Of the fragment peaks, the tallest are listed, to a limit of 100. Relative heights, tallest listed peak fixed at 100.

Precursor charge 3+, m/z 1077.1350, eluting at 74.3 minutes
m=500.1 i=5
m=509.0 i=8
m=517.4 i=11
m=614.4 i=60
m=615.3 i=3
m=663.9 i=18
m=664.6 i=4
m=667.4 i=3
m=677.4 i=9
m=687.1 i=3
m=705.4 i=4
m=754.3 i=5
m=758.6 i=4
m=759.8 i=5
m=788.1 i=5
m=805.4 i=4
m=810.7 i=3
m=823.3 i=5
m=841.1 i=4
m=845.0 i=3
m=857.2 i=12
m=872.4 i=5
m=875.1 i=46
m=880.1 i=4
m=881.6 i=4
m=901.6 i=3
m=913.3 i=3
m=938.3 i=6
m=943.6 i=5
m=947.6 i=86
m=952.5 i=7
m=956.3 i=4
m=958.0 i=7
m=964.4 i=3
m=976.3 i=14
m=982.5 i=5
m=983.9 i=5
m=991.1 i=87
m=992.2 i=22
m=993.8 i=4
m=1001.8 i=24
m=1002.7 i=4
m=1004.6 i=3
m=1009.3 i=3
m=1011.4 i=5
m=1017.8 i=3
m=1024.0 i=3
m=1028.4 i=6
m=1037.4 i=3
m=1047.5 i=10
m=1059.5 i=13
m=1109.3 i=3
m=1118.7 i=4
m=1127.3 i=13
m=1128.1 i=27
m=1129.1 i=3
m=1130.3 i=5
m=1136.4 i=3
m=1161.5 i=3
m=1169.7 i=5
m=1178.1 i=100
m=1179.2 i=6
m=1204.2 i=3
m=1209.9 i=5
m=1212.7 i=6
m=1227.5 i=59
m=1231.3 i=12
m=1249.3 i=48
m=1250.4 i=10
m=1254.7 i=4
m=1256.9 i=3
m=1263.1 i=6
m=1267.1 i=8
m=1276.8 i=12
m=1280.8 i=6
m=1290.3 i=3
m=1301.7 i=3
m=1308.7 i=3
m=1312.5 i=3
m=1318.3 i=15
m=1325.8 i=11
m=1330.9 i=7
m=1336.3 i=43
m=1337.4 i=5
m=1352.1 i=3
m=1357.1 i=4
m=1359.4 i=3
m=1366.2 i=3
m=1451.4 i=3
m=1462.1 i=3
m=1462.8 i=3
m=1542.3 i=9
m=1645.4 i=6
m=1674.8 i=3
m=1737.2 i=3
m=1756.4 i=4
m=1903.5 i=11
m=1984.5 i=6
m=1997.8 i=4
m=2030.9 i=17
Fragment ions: 509.0 y9++, 614.4 y11++, 663.9 y12++, 677.4 y5+, 687.1 b6-H2O+, 857.2 b8-H2O+, 875.1 b8+, 947.6 y16++, 976.3 b9+, 991.1 y17++, 1001.8 b17++, 1047.5 y18++, 1127.3 y19++, 1130.3 y10+, 1136.4 b10+, 1178.1 y20++, 1227.5 y11+ or y21++, 1231.3 b11-H2O+, 1249.3 b11+, 1250.4 b11+ iso1, 1263.1 y22++, 1276.8 b23++, 1318.3 b12-H2O+, 1336.3 b12+, 1337.4 b12+ iso1, 1357.1 b24++, 1462.1 b26++, 1542.3 b27++, 1756.4 b15+, 1903.5 b16+
Best match: NVDDTC(+57.02)AVTC(+57.02)LSPC(+57.02)YFVPNPNGAC(+57.02)PIC(+57.02)K
Reliability: 0.99
Close rivals: -
Modified residues: carbamidomethylation on C6, carbamidomethylation on C10, carbamidomethylation on C14, carbamidomethylation on C24 and carbamidomethylation on C27 | Calculated monoisotopic mass: 3228.3807 Da | Explained intensity: 67% | Bond coverage: 15 of 27 | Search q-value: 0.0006 | Species: Nephila pilipes | Order not fixed by the main ion series: N1-C6, A7-V8, P13-Y15, P20-A23, P25-I26

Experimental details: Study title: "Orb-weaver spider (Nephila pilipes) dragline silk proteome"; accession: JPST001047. The biological source of the sample is Nephila pilipes. Experimental condition: material: dragline silk. Enzyme used for proteolysis: trypsin. The mass spectrometer used for acquisition was LTQ Orbitrap. MS2 resolution: low (0.5 m/z tolerance).